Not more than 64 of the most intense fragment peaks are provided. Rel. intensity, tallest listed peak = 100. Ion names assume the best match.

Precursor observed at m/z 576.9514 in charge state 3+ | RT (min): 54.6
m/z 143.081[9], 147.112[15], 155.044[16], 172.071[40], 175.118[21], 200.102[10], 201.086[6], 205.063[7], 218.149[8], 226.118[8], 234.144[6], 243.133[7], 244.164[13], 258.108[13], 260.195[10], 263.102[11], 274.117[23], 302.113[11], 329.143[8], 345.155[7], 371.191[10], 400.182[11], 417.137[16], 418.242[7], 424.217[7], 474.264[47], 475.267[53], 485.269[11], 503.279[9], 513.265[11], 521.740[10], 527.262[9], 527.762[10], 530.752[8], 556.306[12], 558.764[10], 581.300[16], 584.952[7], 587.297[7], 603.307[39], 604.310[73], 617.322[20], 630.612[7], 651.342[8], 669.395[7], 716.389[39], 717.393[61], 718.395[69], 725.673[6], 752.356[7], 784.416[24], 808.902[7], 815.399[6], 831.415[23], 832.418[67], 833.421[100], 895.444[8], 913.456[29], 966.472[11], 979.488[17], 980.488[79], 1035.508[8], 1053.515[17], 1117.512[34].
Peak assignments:
m/z 143.081: b2
m/z 147.112: y1
m/z 200.102: b3
m/z 260.195: y2
m/z 400.182: b5
m/z 485.269: y4
m/z 513.265: b6
m/z 521.740: y9-H2O^2
m/z 530.752: y9^2
m/z 556.306: y5
m/z 651.342: b8-H2O
m/z 669.395: y6
m/z 784.416: y7
m/z 895.444: y8-H2O
m/z 913.456: y8
m/z 1053.515: y10-CH4SO
m/z 1117.512: y10
Possible sequences: {"AAGAELVGM[Oxidation]EDLAD[Dehydrated]QIK": "likely", "AAGAELVGM[Oxidation]ED[Dehydrated]LADQIK": "long shot"}
The fragments leave the site open.
Measured neutral mass: 1727.832 Da

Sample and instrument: Cleaved with trypsin. Measured on Orbitrap Fusion Lumos (HCD).